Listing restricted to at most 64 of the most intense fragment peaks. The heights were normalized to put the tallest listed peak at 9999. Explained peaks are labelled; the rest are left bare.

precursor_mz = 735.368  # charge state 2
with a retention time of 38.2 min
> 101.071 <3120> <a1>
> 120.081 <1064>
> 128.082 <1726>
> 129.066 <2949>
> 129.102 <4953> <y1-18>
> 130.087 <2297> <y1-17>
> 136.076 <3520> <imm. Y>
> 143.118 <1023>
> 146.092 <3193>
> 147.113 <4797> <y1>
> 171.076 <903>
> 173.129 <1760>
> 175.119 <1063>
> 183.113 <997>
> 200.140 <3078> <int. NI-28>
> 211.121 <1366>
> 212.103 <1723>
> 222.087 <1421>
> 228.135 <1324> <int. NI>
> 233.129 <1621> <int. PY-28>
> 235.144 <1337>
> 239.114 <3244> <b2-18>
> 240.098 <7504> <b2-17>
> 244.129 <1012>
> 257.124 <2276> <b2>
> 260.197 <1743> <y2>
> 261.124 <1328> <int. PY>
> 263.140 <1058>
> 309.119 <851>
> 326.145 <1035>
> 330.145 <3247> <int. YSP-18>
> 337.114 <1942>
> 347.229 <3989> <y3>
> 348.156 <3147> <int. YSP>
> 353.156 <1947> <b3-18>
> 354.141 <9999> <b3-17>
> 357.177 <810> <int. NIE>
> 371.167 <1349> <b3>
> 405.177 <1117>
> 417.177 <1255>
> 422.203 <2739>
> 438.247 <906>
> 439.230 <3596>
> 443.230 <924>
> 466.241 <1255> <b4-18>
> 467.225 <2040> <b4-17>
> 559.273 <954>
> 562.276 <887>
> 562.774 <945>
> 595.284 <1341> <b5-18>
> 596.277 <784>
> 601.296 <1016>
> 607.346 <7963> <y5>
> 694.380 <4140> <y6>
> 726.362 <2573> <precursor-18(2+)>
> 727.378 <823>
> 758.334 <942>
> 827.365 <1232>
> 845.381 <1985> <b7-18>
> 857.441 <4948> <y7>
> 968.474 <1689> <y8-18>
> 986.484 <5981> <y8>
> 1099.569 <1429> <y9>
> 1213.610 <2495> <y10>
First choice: QQNIEYSPYSIK - near certain
Modifications: none | Calculated monoisotopic mass: 1468.7198 Da | Explained intensity: 70% | Cleavages seen: 9 of 11 | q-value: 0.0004 | Precursor neutral mass: 1468.721 Da | Order not shown by the fragments: P8-Y9

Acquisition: Origin (species): Drosophila melanogaster. Ovaries from about 100 w1118 flies lysed in RIPA buffer, Nxf3 immunoprecipitated with an antibody on protein A/G magnetic beads, trypsin-digested on beads, analysed on a Q Exactive HF and searched with SequestHT in Proteome Discoverer 2.2. Conditions of this sample: strain: w1118; material: ovary; genotype: wild type (control); time: 3-5 days old; treatment: Nxf3 immunoprecipitation; extract: anti-Nxf3 immunoprecipitate, on-bead trypsin digest. Digested with trypsin. Fragment spectra were generated by HCD and measured on Q Exactive HF.